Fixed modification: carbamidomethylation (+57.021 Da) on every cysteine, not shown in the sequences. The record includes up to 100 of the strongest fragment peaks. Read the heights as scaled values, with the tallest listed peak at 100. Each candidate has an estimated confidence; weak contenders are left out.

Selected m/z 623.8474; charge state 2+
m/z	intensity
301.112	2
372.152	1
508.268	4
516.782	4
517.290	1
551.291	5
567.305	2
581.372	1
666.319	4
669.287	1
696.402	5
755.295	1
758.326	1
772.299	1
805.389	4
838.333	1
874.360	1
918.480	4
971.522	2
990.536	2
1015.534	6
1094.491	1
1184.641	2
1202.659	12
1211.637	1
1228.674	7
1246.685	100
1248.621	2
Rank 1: LTPLRDQFTR
Probability: 0.99
Mass error: -2.2 ppm
Explained intensity: 78%
Cleavages seen: 5 of 9
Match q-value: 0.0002
Protein match: Beta-galactosidase (lacZ, Q8X685)
Neutral mass: 1245.680 Da
Residues whose order the peaks leave open: P3-R5, Q7-F8, T9-R10
Fragment matches: 508.268 = y8-NH3^2; 516.782 = y8^2; 551.291 = y4; 567.305 = y9^2; 581.372 = b5; 666.319 = y5; 696.402 = b6; 805.389 = y6-NH3; 918.480 = y7-NH3; 971.522 = b8; 1015.534 = y8-NH3; 1246.685 = p

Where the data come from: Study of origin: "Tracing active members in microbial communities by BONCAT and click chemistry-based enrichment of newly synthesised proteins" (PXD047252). Species in the dataset: Saccharomyces cerevisiae and Escherichia coli str. K-12 substr. W3110. Experimental condition: extract: newly synthesised protein eluate (amino acid-blocked streptavidin beads). Enzyme: trypsin. The instrument was Bruker Daltonics timsTOF series.